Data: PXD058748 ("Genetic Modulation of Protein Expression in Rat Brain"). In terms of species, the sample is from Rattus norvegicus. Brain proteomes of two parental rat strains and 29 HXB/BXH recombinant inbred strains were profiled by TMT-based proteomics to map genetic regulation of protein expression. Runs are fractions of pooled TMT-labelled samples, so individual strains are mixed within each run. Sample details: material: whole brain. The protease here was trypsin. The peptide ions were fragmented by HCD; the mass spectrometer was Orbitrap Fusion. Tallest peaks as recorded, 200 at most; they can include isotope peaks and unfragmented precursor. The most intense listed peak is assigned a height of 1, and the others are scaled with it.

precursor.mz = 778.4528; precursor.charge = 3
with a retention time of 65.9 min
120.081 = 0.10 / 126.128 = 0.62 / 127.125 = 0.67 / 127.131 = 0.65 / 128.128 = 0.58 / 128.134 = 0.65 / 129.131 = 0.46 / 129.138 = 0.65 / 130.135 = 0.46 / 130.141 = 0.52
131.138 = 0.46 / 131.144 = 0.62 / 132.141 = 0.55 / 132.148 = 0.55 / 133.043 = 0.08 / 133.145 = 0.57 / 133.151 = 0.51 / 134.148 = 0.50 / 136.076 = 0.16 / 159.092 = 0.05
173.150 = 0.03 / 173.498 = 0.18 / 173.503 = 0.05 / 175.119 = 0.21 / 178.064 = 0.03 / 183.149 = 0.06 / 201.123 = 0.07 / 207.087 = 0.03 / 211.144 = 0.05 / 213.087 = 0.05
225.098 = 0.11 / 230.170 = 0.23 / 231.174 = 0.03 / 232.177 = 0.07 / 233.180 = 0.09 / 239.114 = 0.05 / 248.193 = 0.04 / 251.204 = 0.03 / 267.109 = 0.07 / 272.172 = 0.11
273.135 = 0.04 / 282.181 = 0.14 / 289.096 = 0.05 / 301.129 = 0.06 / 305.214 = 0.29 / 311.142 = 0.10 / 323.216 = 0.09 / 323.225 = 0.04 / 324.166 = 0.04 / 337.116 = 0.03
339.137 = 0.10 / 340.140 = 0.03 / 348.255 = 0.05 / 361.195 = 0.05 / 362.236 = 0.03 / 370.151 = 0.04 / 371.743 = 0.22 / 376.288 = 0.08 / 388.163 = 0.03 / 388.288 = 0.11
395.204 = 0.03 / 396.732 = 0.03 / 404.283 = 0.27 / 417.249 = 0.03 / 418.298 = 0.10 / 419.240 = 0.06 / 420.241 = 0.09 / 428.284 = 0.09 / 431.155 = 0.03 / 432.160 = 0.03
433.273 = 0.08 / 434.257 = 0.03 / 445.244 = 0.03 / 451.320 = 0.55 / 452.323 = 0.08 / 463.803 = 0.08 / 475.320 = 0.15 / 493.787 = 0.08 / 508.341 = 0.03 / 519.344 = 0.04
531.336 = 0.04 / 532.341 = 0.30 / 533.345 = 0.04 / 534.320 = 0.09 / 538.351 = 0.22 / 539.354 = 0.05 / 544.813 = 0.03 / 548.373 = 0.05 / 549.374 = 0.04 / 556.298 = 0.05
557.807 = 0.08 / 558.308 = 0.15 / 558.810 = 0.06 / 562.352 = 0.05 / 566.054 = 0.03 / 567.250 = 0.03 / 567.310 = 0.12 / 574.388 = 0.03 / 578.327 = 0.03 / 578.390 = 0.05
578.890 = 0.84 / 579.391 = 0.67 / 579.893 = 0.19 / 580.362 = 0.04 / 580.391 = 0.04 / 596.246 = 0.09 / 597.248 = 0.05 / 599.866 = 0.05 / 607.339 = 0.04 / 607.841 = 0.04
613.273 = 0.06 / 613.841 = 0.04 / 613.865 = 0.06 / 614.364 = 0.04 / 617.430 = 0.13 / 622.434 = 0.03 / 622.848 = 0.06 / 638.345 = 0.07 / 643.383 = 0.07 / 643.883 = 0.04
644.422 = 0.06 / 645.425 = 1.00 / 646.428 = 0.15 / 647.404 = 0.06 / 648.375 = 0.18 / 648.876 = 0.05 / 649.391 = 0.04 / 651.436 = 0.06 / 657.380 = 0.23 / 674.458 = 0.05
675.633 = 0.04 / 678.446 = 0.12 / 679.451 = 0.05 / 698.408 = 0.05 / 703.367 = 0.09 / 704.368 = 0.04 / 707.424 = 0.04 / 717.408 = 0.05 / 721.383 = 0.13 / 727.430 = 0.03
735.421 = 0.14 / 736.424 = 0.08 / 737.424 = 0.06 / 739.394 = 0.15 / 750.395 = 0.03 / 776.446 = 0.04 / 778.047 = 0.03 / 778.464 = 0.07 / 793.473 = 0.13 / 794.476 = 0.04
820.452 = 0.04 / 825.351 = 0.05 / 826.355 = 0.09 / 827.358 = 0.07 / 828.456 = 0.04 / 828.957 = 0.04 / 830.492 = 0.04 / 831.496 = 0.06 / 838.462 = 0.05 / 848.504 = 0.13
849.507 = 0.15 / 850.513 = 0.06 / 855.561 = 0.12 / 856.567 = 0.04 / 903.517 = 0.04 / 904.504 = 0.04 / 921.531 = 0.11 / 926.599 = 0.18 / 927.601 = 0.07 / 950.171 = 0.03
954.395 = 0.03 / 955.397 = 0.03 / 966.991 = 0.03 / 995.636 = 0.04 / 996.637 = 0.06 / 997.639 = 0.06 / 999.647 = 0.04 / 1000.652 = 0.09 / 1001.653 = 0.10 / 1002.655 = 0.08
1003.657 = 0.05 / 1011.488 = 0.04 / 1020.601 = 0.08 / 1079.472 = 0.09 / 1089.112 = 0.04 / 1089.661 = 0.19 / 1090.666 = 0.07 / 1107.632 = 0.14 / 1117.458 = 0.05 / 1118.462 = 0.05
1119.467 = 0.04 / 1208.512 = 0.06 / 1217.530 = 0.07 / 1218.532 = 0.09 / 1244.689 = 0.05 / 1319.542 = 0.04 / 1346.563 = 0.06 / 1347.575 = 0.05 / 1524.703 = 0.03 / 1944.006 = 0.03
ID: (tmtpro)-VAGIPLAYHSVQDVQK(tmtpro), probability 99%
Formula: C94[13C]14H175N23[15N]4O29
Monoisotopic mass: 2332.3400 Da
Precursor mass error: -1.5 ppm
Explained intensity: 58%
Taxon: Rattus norvegicus
Interpreted peaks: 451.320: y1 +K(tmtpro), 678.446: y3 +VQ, 793.473: y4 +D, 921.531: y5 +Q, 1020.601: y6 +V, 1107.632: y7 +S, 1244.689: y8 +H, 622.848: y8²⁺, 404.283: b1 +(tmtpro)-V, 475.320: b2 +A, 532.341: b3 +G, 645.425: b4 +I, 855.561: b6 +PL, 926.599: b7 +A, 1089.661: b8 +Y, 613.865: b9²⁺ +H, 657.380: b10²⁺ +S, 828.456: b13²⁺ +VQD, 562.352: y2-NH3, 776.446: y4-NH3, 903.517: y5-H2O, 904.504: y5-NH3, 613.841: y8-H2O²⁺, 648.375: b10-H2O²⁺, 376.288: a1, 617.430: a4, 282.181: PLA internal, 324.166: HSV internal, 370.151: YHS-H2O internal, 388.163: YHS internal, 445.244: PLAY internal, 136.076: immonium Y, 305.214: intact tag, 126.128: reporter, 127.125: reporter, 127.131: reporter, 128.128: reporter, 128.134: reporter, 129.131: reporter, 129.138: reporter, 130.135: reporter, 130.141: reporter, 131.138: reporter, 131.144: reporter, 132.141: reporter, 132.148: reporter, 133.145: reporter, 133.151: reporter, 134.148: reporter, 452.323: y1 13C, 533.345: b3 13C, 614.364: b9²⁺ 13C, 646.428: b4 13C, 648.876: b10-H2O²⁺ 13C, 679.451: y3 13C, 794.476: y4 13C, 828.957: b13²⁺ 13C, 856.567: b6 13C, 927.601: b7 13C, 1090.666: b8 13C